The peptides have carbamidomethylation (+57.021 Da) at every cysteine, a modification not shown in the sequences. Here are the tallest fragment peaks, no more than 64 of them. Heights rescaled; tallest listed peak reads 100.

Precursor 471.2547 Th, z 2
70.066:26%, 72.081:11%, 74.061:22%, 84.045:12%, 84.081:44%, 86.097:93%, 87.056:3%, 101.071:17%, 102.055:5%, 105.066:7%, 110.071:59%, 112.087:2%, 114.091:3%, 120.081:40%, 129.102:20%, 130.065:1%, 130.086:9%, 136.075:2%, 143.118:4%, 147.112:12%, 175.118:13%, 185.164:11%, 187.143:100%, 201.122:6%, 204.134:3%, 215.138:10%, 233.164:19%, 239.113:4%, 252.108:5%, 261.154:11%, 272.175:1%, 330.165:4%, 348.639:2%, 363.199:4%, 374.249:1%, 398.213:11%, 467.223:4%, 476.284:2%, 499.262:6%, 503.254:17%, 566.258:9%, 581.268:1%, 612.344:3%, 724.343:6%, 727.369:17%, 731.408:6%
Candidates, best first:
#1 TLDLTHNK (99%)
Error: -3.1 ppm | Intensity explained: 65% | Cleavages seen: 6 of 7 | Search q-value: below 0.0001 | Neutral mass: 940.495 Da | Order taken from the database: T1-L2
Annotation: y1 147.11; y2 261.15; y3 398.21; y4 499.26; y5 612.34; y6 727.37; b2 215.14; b3 330.17; y1-H2O 129.10; y1-NH3 130.09; a1 74.06; a2 187.14; internal TH 239.11; internal HN 252.11; internal DLTH 467.22; imm K-NH3 84.08; imm L/I 86.10; imm N 87.06; imm H 110.07

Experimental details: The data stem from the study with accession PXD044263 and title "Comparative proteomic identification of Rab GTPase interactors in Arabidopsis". Taxon: Arabidopsis thaliana. Conditions of this sample: strain: Col-0; material: roots; treatment: naphthyl acetic acid; dose: 5 µM; time: 3 days after treatment (17 days growth); medium: 0.3x Murashige and Skoog, 1% sucrose, liquid; extract: anti-GFP co-immunoprecipitation of crosslinked microsomes. enzyme=trypsin. Data were collected on Q Exactive.